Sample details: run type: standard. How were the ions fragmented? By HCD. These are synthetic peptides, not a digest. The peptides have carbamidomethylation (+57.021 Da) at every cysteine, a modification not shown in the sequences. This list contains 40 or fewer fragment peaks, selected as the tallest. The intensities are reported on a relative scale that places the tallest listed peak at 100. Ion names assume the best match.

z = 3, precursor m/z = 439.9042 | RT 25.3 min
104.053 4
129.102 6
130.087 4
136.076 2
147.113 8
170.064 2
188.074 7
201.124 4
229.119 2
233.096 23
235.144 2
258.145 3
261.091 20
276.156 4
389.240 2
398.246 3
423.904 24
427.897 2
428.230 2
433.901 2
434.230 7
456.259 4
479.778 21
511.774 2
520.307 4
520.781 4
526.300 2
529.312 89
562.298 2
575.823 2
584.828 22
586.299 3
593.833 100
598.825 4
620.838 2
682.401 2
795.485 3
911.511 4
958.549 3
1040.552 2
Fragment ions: 147.113 y1 +K, 276.156 y2 +E, 389.240 y3 +L, 526.300 y4 +H, 682.401 y5 +R, 795.485 y6 +I, 398.246 y6(2+), 958.549 y7 +Y, 479.778 y7(2+), 529.312 y8(2+) +V, 593.833 y9(2+) +E, 261.091 b2 +ME, 586.299 b9(2+), 129.102 y1-18, 130.087 y1-17, 258.145 y2-18, 520.307 y8-18(2+), 584.828 y9-18(2+), 233.096 a2, 433.901 precursor-18(3+), 434.230 precursor-17(3+), 201.124 internal EV-28, 229.119 internal EV, 104.053 imm(M), 136.076 imm(Y)
Ranked matches:
  MEVYIRHLEK: secure
PTMs: none; Elemental formula: C59H96N16O16S; Calculated monoisotopic mass: 1316.6911 Da; Precursor error: -0.2 ppm; Bonds covered: 9 of 9; Residues whose order the peaks leave open: none